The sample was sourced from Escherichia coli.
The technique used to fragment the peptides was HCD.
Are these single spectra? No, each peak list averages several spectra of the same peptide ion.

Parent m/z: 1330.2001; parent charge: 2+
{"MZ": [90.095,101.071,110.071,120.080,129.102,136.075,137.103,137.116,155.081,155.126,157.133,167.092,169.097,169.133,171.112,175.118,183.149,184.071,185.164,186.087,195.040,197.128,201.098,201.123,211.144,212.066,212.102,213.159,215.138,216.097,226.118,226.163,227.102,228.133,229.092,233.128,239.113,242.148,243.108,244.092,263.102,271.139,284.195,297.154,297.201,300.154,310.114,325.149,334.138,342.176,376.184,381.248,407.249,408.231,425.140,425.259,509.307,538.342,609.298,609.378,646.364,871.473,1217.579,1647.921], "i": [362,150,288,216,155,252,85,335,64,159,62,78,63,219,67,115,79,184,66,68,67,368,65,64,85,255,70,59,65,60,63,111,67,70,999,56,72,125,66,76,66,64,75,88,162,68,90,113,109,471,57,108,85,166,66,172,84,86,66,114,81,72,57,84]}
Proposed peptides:
* NNIPVIAQHTGADSASVIFDAIQAAK[Label:13C(6)15N(2)] (strong)
Modifications: a heavy SILAC label on K26
Molecular formula: C110[13C]6H187N31[15N]2O38
Bonds covered: 9 of 25
Order not shown by the fragments: P4-I18, F19-D20
Fragment assignments: {"b2": 229.092, "b3": 342.176, "internal-PV": 197.128, "y1-H2O": 137.116, "imm. H": 110.071, "b2-NH3": 212.066, "internal-PV-CO": 169.133, "imm. F": 120.080, "y4": 425.259, "y4-NH3": 408.231, "y3": 297.201, "y1": 155.126, "imm. Q": 101.071, "internal-IQ": 242.148, "y6": 609.378, "b3-NH3": 325.149, "y2": 226.163, "internal-FDA": 334.138, "internal-PVIA": 381.248, "y5": 538.342, "internal-IP": 211.144, "y4-H2O": 407.249, "internal-PVIAQ": 509.307, "internal-PVIAQH": 646.364, "internal-IP-CO": 183.149, "internal-GAD": 244.092, "internal-VIA": 284.195, "y8": 871.473, "internal-HT": 239.113, "internal-NI": 228.133, "internal-DAI": 300.154, "internal-FD": 263.102, "internal-VI-CO": 185.164, "a2": 201.098, "internal-QAA": 271.139, "internal-VI": 213.159, "internal-IFD": 376.184}